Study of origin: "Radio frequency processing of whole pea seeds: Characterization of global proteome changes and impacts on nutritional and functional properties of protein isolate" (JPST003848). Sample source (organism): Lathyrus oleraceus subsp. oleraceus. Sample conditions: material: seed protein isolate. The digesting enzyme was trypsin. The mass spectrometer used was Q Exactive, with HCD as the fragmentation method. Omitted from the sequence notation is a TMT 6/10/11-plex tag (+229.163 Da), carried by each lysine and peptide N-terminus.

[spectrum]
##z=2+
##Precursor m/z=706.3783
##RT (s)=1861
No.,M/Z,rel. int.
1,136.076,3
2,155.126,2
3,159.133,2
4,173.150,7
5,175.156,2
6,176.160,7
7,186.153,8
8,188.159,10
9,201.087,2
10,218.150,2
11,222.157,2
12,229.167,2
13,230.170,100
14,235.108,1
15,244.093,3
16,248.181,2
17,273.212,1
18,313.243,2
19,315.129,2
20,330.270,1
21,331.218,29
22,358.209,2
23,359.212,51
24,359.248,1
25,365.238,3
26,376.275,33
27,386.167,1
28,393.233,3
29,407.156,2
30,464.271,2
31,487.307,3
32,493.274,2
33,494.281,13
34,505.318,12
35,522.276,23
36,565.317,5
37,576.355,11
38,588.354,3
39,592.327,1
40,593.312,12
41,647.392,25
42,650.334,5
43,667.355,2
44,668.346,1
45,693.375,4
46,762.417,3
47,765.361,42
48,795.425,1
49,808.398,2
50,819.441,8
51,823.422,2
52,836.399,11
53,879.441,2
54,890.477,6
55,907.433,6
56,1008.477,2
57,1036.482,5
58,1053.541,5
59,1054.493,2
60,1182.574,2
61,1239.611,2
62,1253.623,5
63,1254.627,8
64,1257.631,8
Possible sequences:
1. EYAGDAAEK [confident]
PTMs: only the fixed ones | Chemical formula: C56[13C]8H100N12[15N]2O21 | Theoretical neutral mass: 1410.7397 Da | Error: +1.7 ppm | Intensity explained: 80% | Bonds covered: 8 of 8 | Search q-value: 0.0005 | Order not fixed by the main ion series: none
Fragment assignments:
  136.076 Y immonium
  201.087 int. AE
  230.170 intact tag
  235.108 int. YA
  244.093 int. AGD
  315.129 int. AGDA
  331.218 a1
  359.212 b1
  359.248 y1-NH3
  376.275 y1
  407.156 int. YAGD
  487.307 y2-H2O
  494.281 a2
  505.318 y2
  522.276 b2
  565.317 a3
  576.355 y3
  593.312 b3
  647.392 y4
  650.334 b4
  762.417 y5
  765.361 b5
  808.398 a6
  819.441 y6
  836.399 b6
  879.441 a7
  890.477 y7
  907.433 b7
  1008.477 a8
  1036.482 b8
  1053.541 y8